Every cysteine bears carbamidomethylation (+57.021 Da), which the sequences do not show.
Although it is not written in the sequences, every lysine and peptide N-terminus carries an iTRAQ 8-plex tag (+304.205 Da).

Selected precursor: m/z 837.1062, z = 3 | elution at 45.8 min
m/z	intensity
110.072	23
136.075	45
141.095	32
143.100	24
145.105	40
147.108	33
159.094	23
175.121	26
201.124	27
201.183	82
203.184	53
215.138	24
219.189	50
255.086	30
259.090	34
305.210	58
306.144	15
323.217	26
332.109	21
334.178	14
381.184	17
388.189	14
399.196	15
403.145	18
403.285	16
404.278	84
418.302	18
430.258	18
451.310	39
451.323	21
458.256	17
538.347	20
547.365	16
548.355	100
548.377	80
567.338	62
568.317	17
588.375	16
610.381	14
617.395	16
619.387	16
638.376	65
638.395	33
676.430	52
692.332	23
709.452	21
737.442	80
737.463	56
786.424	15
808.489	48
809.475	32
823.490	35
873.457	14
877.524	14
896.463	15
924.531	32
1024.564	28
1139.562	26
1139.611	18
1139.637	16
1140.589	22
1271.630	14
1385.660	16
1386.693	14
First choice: VYAVASEDMDSLTFGAPK
Assignment confidence: near certain
Could also be: none in contention
Precursor error: -2.5 ppm
Intensity explained: 42%
Backbone bonds with an ion: 13 of 17
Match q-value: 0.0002
Protein match: Flap endonuclease 1 (DS421_19g650120, A0A6B9VA63)
Protein's organism: Arachis hypogaea
Measured neutral mass: 2508.297 Da
Stretches of unproven order: S6-E7, M9-D10, S11-L12, G15-A16
Fragment matches: 404.278 = b1, 737.442 = b4, 548.377 = y2, 638.376 = b3, 567.338 = b2, 305.210 = cleaved tag, 676.430 = y4, 808.489 = b5, 136.075 = immonium Y, 823.490 = y5, 924.531 = y6, 1024.564 = b7, 451.323 = y1, 332.109 = internal SED, 709.452 = a4, 403.145 = internal ASED, 1139.611 = b8, 1385.660 = b10, 306.144 = internal TFG, 334.178 = internal YAV, 610.381 = a3, 877.524 = b6-H2O

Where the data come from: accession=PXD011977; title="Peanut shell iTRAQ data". Species sampled: Arachis hypogaea. Conditions of this sample: run type: fraction series; material: shell; extract: high-pH reversed-phase peptide fraction; itraq channels: mixed treatment conditions. enzyme=trypsin. Mass spectrometer: TripleTOF 5600.